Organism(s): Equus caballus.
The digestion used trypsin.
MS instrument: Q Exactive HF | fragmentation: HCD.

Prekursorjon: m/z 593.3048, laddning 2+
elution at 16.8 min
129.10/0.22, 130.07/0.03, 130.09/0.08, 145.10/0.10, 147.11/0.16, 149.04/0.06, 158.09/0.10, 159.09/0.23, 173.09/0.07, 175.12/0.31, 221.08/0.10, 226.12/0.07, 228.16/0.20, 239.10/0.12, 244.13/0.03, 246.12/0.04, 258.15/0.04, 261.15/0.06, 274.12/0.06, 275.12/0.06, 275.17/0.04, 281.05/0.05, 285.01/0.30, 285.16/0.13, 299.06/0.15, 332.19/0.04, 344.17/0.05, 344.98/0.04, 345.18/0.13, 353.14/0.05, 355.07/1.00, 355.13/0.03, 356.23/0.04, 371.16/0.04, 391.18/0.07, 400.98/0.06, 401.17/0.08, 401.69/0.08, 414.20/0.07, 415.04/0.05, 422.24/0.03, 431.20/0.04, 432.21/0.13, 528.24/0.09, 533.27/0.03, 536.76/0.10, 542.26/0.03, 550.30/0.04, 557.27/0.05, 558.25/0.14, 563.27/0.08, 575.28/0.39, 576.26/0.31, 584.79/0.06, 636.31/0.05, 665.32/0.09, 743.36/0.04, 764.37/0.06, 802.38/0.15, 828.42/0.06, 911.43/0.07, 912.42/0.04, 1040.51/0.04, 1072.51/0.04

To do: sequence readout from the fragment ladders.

The neutral mass calculated from the precursor m/z 593.3048 and charge 2+ is 1184.595 Da.

y ladder, starting at 19.018 for water plus a proton, read from the C-terminus:
y1 147.11: +128.09 = K
y2 275.17: +128.06 = Q
y3 422.24: +147.07 = F
y4 550.30: +128.06 = Q
y5 665.32: +115.02 = D
y6 802.38: +137.06 = H
y? 1072.51: +270.13 = a gap that could be N + R
Spacing between the final y ion and MH+: 113.09 = L/I

The b series goes from the N-terminus, and its starting value is a proton (1.007):
b? 285.16: +284.15 = a gap that could be Q + R
b? 636.31: +351.15 = residues not identified by this step
b? 764.37: +128.06 = Q
b? 911.43: +147.06 = F
What is left from the last b ion to MH+ less water: 256.16 = a gap that could be K + Q

The complement of y 1072.51 lies 171.06 from b 285.16: a gap that could be G + N
The complement of y 802.38 lies 99.07 from b 285.16: V

Result: L[171.06 Da]VHDQFQK, incomplete where a mass is shown. Each L may be isoleucine.

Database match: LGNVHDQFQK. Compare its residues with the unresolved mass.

171.06 = GN (calculated 171.064)
Peptide mass: 1184.594 Da (calculated).

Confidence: very strong
Peak assignments: 129.10 y1-H2O, 147.11 y1, 802.38 y6, 285.16 b3, 536.76 y9++, 665.32 y5, 401.69 y6++, 130.09 y1-NH3, 911.43 b8, 764.37 b7, 584.79 p-NH3++, 636.31 b6, 1072.51 y9, 258.15 y2-NH3, 275.17 y2, 550.30 y4, 422.24 y3, 533.27 y4-NH3